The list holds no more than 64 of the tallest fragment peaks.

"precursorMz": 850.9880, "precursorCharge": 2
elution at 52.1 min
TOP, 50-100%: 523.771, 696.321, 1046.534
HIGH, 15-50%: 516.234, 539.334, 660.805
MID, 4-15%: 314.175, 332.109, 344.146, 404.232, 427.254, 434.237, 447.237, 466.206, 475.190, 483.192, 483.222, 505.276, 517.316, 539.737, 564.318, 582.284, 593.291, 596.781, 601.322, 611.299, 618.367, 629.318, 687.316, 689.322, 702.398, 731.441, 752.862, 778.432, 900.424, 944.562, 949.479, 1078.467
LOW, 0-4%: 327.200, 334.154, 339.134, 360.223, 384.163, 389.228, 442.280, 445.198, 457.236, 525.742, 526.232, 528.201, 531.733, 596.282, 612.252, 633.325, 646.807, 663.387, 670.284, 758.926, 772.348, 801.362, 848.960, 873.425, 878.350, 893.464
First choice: AISDEIKNVIIASATR (confidence 90%)
Modifications: none
Elemental formula: C73H129N21O25
Precursor mass error: +8.6 ppm
Explained intensity: 15%
Backbone bonds with an ion: 8 of 15
Organism: Hordeum vulgare
Measured neutral mass: 1699.961 Da
Peak identities: {"y4": 434.237, "y5": 505.276, "y6": 618.367, "y7": 731.441, "y9": 944.562, "y14^2+": 758.926, "b5": 516.234, "b6": 629.318, "b6-18": 611.299, "a6": 601.322}

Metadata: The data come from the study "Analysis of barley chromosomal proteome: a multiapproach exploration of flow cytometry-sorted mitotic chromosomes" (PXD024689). The sample analysed here came from Hordeum vulgare. Recorded for this sample: strain: Morex. The protease here was trypsin. The measurements were made on maXis.